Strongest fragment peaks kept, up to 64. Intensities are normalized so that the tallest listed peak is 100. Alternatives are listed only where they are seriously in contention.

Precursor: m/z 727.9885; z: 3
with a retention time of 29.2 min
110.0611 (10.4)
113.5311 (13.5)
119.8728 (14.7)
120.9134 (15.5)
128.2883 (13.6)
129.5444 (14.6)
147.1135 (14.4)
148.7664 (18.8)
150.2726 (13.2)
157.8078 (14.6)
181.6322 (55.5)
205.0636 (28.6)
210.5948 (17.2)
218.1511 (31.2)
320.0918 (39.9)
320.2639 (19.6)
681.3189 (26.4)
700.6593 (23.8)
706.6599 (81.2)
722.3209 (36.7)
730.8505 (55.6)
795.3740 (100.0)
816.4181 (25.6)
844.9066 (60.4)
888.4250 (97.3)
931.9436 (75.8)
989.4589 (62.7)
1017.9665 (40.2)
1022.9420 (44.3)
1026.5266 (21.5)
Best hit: M(ox)GDSSVEVTDENREAAQEAK [99%]
Modifications: oxidation on M1
Calculated monoisotopic mass: 2180.9492 Da
Bonds covered: 10 of 19
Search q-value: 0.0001
Neutral mass: 2180.944 Da
Order not shown by the fragments: T9-E18
Fragment matches: 147.11 = y1 | 205.06 = b2 | 218.15 = y2 | 320.09 = b3 | 681.32 = y12^2 | 706.66 = precursor-CH4SO^3 | 722.32 = precursor-NH3^3 | 730.85 = y13^2 | 795.37 = y14^2 | 844.91 = y15^2 | 888.43 = y16^2 | 931.94 = y17^2 | 989.46 = y18^2 | 1017.97 = y19^2

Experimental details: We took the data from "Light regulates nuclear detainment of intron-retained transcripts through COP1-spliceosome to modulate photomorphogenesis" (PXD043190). Sample organism: Arabidopsis thaliana. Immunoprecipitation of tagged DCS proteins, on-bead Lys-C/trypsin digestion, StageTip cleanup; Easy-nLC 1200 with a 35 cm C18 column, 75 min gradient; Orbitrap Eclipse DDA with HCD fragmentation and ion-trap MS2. enzyme=trypsin. Fragmentation: HCD.